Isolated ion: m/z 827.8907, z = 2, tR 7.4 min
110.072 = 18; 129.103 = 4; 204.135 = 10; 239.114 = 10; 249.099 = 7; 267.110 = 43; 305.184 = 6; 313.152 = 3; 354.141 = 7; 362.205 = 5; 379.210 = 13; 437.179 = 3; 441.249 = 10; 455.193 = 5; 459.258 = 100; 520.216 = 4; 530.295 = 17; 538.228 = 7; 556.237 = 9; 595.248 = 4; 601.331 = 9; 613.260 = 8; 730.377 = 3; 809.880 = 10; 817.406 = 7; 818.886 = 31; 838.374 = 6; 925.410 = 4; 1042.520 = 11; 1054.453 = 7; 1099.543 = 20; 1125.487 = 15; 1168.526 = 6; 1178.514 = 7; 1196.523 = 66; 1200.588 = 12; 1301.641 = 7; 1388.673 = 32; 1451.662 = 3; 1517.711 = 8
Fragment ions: 204.14 = y2+ +GK | 305.18 = y3+ +T | 362.21 = y4+ +G | 459.26 = y5+ +P | 530.30 = y6+ +A | 601.33 = y7+ +A | 730.38 = y8+ +E | 817.41 = y9+ +S | 1042.52 = y11+ +PQ | 1099.54 = y12+ +G | 1200.59 = y13+ +T | 1301.64 = y14+ +T | 1388.67 = y15+ +S | 1517.71 = y16+ +E | 267.11 = b2+ +HE | 354.14 = b3+ +S | 455.19 = b4+ +T | 556.24 = b5+ +T | 613.26 = b6+ +G | 838.37 = b8+ +PQ | 925.41 = b9+ +S | 1054.45 = b10+ +E | 1125.49 = b11+ +A | 1196.52 = b12+ +A | 129.10 = y1-H2O+ | 441.25 = y5-H2O+ | 249.10 = b2-H2O+ | 437.18 = b4-H2O+ | 538.23 = b5-H2O+ | 595.25 = b6-H2O+ | 1178.51 = b12-H2O+ | 239.11 = a2+ | 1168.53 = a12+ | 818.89 = parent-H2O++ | 313.15 = internal PQS | 110.07 = H immonium
Leading candidate: HESTTGPQSEAAPGTGK
Posterior probability: 99%
Modified residues: none | Molecular formula: C67H107N21O28 | Backbone bonds with an ion: 14 of 16 | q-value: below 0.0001 | Species: Nitratidesulfovibrio vulgaris | Measured neutral mass: 1653.767 Da | Residues whose order the peaks leave open: P7-Q8, G16-K17

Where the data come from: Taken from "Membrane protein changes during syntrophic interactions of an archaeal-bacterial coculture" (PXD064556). Species listed for the study: Nitratidesulfovibrio vulgaris str. Hildenborough and Methanococcus maripaludis S2. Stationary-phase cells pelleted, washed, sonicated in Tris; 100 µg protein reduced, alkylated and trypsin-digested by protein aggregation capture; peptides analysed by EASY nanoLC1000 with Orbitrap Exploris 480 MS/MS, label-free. Conditions of this sample: material: whole cells; medium: CCMA medium, anaerobic, 37 °C; time: stationary phase. Digested with trypsin. Measured on Orbitrap Exploris 480 (HCD).